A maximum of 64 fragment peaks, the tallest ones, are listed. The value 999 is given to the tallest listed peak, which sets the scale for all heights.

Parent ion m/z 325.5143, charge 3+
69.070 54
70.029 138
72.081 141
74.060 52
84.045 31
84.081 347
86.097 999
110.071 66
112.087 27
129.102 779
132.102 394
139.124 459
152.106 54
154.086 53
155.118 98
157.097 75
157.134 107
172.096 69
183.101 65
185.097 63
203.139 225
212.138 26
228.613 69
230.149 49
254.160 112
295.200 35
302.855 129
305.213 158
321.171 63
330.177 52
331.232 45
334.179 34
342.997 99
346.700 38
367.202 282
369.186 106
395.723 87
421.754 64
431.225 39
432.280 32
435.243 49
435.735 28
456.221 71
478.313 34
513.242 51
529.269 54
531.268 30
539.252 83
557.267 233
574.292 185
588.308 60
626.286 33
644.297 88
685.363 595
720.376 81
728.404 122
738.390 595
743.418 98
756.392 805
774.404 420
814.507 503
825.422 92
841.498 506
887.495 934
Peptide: SPRDSTKAI, secure
Molecular formula: C40H71N13O15; Precursor mass error: +1.9 ppm; Explained intensity: 40%; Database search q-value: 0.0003; From protein: Zinc finger BED domain-containing protein 4 (ZBED4, O75132); Position in protein: 127-135; Species: Homo sapiens; Neutral mass: 973.521 Da
Interpreted peaks: 74.060 is imm T; 84.081 is imm K-NH3; 86.097 is imm L/I; 112.087 is imm R-NH3; 132.102 is y1+; 157.097 is a2+; 203.139 is y2+; 228.613 is b4++; 331.232 is y3+; 369.186 is int. PRD; 395.723 is y7++; 432.280 is y4+; 435.243 is y8-H2O++; 435.735 is y8-NH3++; 456.221 is b4+; 557.267 is int. PRDST; 626.286 is b6-H2O+; 644.297 is b6+; 685.363 is int. PRDSTK; 825.422 is b8-H2O+; 887.495 is y8+

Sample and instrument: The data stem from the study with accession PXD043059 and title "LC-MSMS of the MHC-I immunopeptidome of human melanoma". Sampled organism(s): Homo sapiens. Conditions of this sample: extract: MHC class I immunoprecipitated peptides. The peptides were not produced by a protease digestion step. Analysis was carried out on orbitrap.